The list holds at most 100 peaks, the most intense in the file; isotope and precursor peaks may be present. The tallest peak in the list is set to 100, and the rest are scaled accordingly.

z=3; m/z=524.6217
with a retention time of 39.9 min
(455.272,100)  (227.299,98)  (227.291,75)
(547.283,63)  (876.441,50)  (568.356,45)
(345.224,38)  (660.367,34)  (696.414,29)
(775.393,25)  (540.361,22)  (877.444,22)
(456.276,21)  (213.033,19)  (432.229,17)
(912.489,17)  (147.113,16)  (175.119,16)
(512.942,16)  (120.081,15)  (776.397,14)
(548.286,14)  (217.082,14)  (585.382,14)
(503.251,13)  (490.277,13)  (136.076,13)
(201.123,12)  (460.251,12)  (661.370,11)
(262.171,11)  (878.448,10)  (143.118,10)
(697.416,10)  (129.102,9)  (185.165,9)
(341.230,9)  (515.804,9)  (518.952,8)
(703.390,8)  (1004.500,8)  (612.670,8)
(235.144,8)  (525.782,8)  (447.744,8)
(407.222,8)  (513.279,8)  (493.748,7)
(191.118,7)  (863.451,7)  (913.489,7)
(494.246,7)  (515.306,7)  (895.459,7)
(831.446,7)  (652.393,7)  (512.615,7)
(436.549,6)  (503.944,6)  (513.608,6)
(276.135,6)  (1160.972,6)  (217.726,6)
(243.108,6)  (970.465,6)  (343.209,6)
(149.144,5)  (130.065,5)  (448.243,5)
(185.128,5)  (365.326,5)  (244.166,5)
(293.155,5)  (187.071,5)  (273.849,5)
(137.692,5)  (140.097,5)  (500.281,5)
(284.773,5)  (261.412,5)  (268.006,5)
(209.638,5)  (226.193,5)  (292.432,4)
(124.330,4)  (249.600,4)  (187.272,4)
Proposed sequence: RIANLQTDLSDGLR
Probability: 99%
Mods: none; Monoisotopic mass: 1570.8427 Da; Intensity explained: 52%; Cleavages seen: 10 of 13; Protein: Filamin-A (FLNA, P21333); Taxon: Homo sapiens; Precursor neutral mass: 1570.843 Da
Peaks accounted for: 175.12 = y1 | 185.13 = internal IA | 201.12 = internal LS | 217.08 = internal TD | 341.23 = b3 | 345.22 = y3 | 447.74 = b8-H2O++ | 448.24 = b8-H2O++ M+1 | 455.27 = b4 | 456.28 = b4 M+1 | 460.25 = y4 | 493.75 = y9-H2O++ | 494.25 = y9-H2O++ M+1 | 540.36 = a5 | 547.28 = y5 | 548.29 = y5 M+1 | 568.36 = b5 | 660.37 = y6 | 661.37 = y6 M+1 | 696.41 = b6 | 697.42 = b6 M+1 | 775.39 = y7 | 776.40 = y7 M+1 | 876.44 = y8 | 877.44 = y8 M+1 | 878.45 = y8 M+2 | 895.46 = b8-NH3 | 912.49 = b8 | 913.49 = b8 M+1 | 1004.50 = y9

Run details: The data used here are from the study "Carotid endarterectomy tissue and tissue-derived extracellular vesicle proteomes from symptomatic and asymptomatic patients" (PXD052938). Source species: Homo sapiens. The digest was prepared with trypsin. Setup: Orbitrap Exploris 480, HCD.